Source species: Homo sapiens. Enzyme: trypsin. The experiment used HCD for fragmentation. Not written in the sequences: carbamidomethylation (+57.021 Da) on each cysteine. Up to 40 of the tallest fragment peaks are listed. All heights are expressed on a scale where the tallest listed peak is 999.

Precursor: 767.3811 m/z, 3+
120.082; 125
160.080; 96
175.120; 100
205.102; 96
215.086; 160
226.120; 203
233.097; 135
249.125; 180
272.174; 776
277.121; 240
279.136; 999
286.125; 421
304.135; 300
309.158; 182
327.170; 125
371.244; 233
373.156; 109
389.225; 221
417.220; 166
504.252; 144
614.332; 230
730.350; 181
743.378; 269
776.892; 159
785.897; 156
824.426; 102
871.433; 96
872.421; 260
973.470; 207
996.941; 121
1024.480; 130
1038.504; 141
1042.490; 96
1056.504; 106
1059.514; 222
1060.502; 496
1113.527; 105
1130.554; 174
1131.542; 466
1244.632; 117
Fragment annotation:
175.120: y1+
272.174: y2+
371.244: y3+
614.332: y5+
743.378: y6+
872.421: y7+
973.470: y8+
1060.502: y9+
1131.542: y10+
1244.632: y11+
785.897: y14++
233.097: b2+
304.135: b3+
417.220: b4+
504.252: b5+
730.350: b7+
1056.504: b10+
1042.490: y9-H2O+
1113.527: y10-H2O+
776.892: y14-H2O++
215.086: b2-H2O+
286.125: b3-H2O+
1038.504: b10-H2O+
205.102: a2+
389.225: a4+
226.120: internal PQ
309.158: internal PQT-H2O
327.170: internal PQT
Call: MTAISPEPQTLASTEQ[Deamidated]NEVPR
Estimated probability: 98%
Alternative assignments: -
Modifications: deamidation on Q16 | Theoretical neutral mass: 2299.1002 Da | Intensity explained: 71% | Bonds covered: 15 of 20 | Protein match: Zinc finger protein 483 (ZNF483, Q8TF39) | Neutral mass: 2299.121 Da | Residues the ladder does not order: M1-T2, P6-E7, P8-T10, N17-E18